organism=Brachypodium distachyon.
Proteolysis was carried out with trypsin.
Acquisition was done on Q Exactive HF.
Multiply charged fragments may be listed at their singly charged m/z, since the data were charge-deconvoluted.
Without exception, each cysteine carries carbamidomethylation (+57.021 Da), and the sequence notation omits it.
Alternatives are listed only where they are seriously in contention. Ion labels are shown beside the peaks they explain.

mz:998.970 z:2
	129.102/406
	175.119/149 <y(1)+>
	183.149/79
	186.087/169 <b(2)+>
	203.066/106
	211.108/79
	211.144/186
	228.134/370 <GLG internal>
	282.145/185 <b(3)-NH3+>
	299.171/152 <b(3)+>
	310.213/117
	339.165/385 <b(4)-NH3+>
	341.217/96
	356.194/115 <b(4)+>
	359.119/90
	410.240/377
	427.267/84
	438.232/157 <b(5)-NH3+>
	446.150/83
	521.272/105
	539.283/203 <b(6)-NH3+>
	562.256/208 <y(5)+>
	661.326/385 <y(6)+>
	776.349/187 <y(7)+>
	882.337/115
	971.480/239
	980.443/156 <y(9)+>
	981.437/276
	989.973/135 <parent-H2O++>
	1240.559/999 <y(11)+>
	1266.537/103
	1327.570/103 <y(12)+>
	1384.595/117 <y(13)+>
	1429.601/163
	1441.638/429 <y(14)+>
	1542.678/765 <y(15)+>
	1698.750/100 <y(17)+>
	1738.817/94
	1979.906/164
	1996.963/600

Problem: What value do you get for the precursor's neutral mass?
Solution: That works out to 1995.925 Da: (m/z − 1.00728) × 2.

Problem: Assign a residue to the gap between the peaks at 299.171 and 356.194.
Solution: A gap of 57.023 fits glycine (G), residue mass 57.021.

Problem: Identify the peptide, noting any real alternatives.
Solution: QGLGVTGGSPYGFDVGNSER, secure, 99%